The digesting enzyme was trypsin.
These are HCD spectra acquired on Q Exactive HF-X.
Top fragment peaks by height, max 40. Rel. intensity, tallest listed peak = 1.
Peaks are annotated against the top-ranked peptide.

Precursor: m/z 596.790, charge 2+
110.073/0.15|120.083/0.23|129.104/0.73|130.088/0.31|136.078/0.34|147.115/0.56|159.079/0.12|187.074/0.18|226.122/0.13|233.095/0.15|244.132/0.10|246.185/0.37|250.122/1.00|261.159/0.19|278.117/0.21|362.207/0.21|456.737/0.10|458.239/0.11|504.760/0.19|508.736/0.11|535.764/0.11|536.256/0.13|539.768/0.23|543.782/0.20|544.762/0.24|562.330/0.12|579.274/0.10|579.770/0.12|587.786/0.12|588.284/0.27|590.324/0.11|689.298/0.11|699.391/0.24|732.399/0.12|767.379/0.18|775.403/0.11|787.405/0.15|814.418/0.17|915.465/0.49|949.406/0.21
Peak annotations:
250.122 a2
129.104 y1-18
147.115 y1
915.465 y8
136.078 Y immonium
130.088 y1-17
588.284 parent-17^2+
699.391 y6
539.768 y9^2+
362.207 y3
278.117 b2
261.159 y2
814.418 y7
110.073 H immonium
587.786 parent-18^2+
562.330 y5
458.239 y8^2+
244.132 y2-17
Candidate peptides: {"NYTDHSLTNK": 0.99}
Monoisotopic mass: 1191.5520 Da; Bond coverage: 8 of 9; Protein's organism: Carnobacterium maltaromaticum; Measured neutral mass: 1191.565 Da; Order not fixed by the main ion series: S6-L7